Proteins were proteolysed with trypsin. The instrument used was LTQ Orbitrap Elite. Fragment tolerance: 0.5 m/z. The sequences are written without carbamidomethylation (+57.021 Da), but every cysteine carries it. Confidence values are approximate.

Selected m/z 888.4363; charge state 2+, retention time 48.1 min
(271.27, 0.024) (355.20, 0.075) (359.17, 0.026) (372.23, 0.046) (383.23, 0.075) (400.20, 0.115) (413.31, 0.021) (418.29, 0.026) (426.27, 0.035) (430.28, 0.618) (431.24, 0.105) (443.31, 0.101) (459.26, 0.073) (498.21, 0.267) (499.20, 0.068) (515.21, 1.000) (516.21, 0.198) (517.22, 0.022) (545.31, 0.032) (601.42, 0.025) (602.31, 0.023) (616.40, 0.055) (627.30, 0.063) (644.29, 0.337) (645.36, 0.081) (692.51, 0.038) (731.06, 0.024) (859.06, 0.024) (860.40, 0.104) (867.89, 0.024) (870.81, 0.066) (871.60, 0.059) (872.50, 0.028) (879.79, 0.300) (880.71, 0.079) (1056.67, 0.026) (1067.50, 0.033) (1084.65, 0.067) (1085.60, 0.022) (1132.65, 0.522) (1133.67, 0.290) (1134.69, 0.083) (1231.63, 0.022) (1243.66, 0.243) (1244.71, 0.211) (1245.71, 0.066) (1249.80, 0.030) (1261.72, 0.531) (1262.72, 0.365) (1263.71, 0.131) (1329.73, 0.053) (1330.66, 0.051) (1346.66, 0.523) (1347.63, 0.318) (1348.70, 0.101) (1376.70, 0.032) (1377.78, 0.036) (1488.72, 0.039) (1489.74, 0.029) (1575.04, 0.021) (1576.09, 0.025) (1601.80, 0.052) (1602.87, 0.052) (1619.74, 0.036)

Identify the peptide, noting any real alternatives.
RGGEDEPFPVFDAALR
Estimated probability: 99%

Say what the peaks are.
359.17: y3 | 430.28: y4 | 545.31: y5 | 692.51: y6 | 1132.65: y10 | 1261.72: y11 | 1376.70: y12 | 1619.74: y15 | 400.20: b4 | 515.21: b5 | 644.29: b6 | 1084.65: b10 | 1231.63: b11 | 1346.66: b12 | 413.31: y4-NH3 | 1243.66: y11-H2O | 383.23: b4-NH3 | 498.21: b5-NH3 | 627.30: b6-NH3 | 1067.50: b10-NH3 | 1329.73: b12-NH3 | 372.23: a4 | 860.40: a8 | 879.79: precursor-H2O^2+ | 431.24: y4 13C | 499.20: b5-NH3 13C | 516.21: b5 13C | 645.36: b6 13C | 1085.60: b10 13C | 1133.67: y10 13C | 1244.71: y11-H2O 13C | 1262.72: y11 13C | 1330.66: b12-NH3 13C | 1347.63: b12 13C

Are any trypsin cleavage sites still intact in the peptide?
The number of missed sites is 1: after R1.

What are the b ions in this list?
b4, b5, b6, b10, b11 and b12.

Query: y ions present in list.
y3, y4, y5, y6, y10, y11, y12 and y15.